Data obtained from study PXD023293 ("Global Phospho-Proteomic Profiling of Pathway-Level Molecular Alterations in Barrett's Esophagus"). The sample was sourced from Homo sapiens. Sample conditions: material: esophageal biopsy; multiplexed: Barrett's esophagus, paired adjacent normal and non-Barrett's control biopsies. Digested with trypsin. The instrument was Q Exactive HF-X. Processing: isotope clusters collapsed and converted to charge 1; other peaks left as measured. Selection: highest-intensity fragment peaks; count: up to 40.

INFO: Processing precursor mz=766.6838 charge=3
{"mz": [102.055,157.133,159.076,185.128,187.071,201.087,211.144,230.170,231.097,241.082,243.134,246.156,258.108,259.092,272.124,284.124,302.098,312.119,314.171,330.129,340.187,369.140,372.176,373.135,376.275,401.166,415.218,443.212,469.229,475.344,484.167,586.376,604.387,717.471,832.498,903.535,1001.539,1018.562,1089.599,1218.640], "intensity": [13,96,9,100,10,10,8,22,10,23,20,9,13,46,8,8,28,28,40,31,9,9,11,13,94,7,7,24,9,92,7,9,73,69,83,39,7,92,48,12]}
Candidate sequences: not identified